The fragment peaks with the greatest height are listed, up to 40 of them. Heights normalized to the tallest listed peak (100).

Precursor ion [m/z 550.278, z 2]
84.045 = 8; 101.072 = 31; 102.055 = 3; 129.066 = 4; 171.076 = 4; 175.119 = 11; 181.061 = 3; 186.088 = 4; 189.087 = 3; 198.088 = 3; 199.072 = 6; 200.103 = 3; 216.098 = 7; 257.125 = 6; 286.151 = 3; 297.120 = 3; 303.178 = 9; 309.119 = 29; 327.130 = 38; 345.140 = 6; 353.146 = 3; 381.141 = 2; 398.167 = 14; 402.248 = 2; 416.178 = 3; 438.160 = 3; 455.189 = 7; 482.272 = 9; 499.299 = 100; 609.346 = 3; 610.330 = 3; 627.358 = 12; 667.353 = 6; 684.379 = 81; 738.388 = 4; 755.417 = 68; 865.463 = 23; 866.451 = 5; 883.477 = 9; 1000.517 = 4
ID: ESQAGQPVQR
Certainty: 0.99
Other possibilities: nothing close
Modified residues: none; Molecular formula: C44H74N16O17; Calculated mass: 1098.5418 Da; Backbone bonds with an ion: 8 of 9; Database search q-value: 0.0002; Protein: Protein naked cuticle homolog 1 (NKD1, Q969G9); Protein positions: 442-451; Residues the ladder does not order: E1-S2
Annotated peaks: 84.045 -> imm E-H2O, 101.072 -> imm Q, 102.055 -> a1, 129.066 -> int(AG), 175.119 -> y1, 186.088 -> int(GQ), 189.087 -> a2, 198.088 -> int(SQ-H2O), 199.072 -> b2-H2O, 200.103 -> int(QA), 216.098 -> int(SQ), 257.125 -> int(QAG), 286.151 -> y2-NH3, 303.178 -> y2, 327.130 -> b3-H2O, 345.140 -> b3, 398.167 -> b4-H2O, 402.248 -> y3, 416.178 -> b4, 455.189 -> b5-H2O, 482.272 -> y4-NH3, 499.299 -> y4, 610.330 -> y5-NH3, 627.358 -> y5, 667.353 -> y6-NH3, 684.379 -> y6, 738.388 -> y7-NH3, 755.417 -> y7, 866.451 -> y8-NH3, 883.477 -> y8

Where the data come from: Source organism: Homo sapiens. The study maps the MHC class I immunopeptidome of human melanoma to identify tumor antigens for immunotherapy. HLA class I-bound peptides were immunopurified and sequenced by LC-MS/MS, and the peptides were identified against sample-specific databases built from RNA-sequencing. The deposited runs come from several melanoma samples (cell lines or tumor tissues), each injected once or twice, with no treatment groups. Experimental condition: extract: MHC class I immunoprecipitated peptides. Protease treatment was omitted before the peptides were measured. The mass spectrometer used for acquisition was orbitrap.